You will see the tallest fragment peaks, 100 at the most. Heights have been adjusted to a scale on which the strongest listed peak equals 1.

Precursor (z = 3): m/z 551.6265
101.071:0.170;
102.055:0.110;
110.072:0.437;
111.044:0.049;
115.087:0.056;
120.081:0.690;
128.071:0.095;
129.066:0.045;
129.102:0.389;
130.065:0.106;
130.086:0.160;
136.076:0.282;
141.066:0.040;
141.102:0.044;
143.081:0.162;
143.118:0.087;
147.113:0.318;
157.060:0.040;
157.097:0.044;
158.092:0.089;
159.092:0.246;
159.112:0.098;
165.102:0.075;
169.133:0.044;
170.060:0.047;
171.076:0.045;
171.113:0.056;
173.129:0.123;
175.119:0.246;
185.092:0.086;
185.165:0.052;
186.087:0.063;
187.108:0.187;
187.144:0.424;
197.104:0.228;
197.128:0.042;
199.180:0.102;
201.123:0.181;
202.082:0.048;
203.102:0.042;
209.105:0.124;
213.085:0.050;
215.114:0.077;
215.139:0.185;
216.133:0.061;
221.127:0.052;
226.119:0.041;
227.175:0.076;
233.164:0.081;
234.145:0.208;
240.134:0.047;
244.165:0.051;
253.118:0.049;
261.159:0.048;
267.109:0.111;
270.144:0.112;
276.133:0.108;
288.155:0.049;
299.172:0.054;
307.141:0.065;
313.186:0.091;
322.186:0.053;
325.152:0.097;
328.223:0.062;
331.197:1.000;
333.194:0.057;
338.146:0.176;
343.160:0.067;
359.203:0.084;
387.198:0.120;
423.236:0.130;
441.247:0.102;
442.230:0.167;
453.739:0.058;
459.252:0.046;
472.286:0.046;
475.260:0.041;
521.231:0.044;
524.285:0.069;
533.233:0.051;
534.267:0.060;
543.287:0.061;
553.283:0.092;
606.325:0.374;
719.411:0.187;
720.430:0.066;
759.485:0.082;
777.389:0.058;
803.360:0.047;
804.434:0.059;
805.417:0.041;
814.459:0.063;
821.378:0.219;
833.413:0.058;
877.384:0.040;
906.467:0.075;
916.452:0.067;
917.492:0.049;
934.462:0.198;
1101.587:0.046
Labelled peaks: [(331.20, "y3"), (120.08, "F immonium"), (110.07, "H immonium"), (187.14, "a2"), (129.10, "y1-H2O"), (606.33, "y5"), (147.11, "y1"), (821.38, "b8"), (234.15, "y2"), (934.46, "b9"), (719.41, "y6"), (215.14, "b2"), (338.15, "internal AHE"), (101.07, "Q immonium"), (442.23, "y4-NH3"), (130.09, "y1-NH3"), (423.24, "b4"), (209.11, "internal AH"), (267.11, "internal HE"), (102.06, "E immonium"), (276.13, "internal FQ"), (199.18, "internal LI-CO"), (441.25, "y4-H2O"), (313.19, "y3-H2O"), (143.12, "internal GL-CO"), (185.09, "internal PS"), (233.16, "internal IF-CO"), (227.18, "internal LI"), (906.47, "a9"), (916.45, "b9-H2O"), (216.13, "y2-H2O"), (534.27, "b5-H2O"), (171.11, "internal GL"), (322.19, "internal LAH"), (221.13, "y4-H2O^2"), (213.09, "internal PD"), (261.16, "internal IF"), (459.25, "y4"), (1101.59, "y10"), (157.10, "y3-H2O^2"), (197.13, "b2-H2O"), (226.12, "internal QP")]
Top hit: TLAHEPDGLIFQPSK (99%)
Chemical formula: C75H117N19O23
Monoisotopic mass: 1651.8570 Da
Mass error: +0.4 ppm
Share of listed intensity explained: 60%
Bond coverage: 10 of 14
Protein's organism: Drosophila melanogaster
Measured neutral mass: 1651.858 Da

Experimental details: Derived from Drosophila melanogaster. Digestion of the proteins employed trypsin. The instrument in this experiment was Q Exactive; ions were fragmented by HCD.